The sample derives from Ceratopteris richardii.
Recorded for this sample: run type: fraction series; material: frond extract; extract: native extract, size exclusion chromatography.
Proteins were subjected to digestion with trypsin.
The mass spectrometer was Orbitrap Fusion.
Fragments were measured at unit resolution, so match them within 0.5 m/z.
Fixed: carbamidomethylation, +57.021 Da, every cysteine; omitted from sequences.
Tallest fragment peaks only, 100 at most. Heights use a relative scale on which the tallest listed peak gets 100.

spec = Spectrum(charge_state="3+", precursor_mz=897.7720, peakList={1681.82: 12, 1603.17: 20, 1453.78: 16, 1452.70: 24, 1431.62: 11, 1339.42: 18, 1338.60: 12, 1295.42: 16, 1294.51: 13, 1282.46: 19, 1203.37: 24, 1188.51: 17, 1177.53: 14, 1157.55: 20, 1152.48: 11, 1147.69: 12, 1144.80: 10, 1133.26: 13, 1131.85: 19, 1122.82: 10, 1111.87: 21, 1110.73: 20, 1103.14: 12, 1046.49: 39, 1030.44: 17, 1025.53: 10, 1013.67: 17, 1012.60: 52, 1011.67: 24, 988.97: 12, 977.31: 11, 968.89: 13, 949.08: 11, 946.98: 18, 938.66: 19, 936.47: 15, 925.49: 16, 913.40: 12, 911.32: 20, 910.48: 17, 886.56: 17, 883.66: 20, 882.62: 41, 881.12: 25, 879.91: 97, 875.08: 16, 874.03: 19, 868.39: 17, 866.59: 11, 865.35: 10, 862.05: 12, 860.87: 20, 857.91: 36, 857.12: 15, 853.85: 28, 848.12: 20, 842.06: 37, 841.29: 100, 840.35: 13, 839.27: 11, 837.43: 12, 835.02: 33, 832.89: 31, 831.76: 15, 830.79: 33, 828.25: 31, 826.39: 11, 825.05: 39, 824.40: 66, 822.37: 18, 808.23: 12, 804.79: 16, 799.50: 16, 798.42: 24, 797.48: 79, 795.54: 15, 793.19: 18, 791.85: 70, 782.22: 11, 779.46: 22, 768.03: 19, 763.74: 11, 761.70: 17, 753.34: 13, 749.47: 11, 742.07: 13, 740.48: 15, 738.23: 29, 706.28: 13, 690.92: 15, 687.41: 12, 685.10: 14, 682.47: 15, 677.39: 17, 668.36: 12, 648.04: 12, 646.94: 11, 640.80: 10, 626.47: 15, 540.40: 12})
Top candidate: DSVQGQTHQLEDGGEVTLGDSIHIR
Confidence in the match: 0.99
Next best: none
Molecular formula: C111H179N35O43 | Calculated mass: 2690.2896 Da | Precursor error: +1.7 ppm | Intensity explained: 23% | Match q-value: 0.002 | From protein: hydroxyacylglutathione hydrolase (KP509_19G014400, A0A8T2SK76) | Organism: Ceratopteris richardii | Order not shown by the fragments: D1-S2, V3-Q4, Q6-D12, D20-R25
Labelled peaks: 841.29 [b16 2+], 797.48 [y7], 882.62 [b17-H2O 2+], 830.79 [y23 3+], 798.42 [y7 13C], 1452.70 [b14], 1011.67 [y9], 779.46 [y7-H2O], 1110.73 [y10], 1131.85 [y21 2+], 910.48 [y8], 677.39 [y13 2+], 1453.78 [b14 13C], 740.48 [y6], 1103.14 [y20 2+], 1338.60 [b12]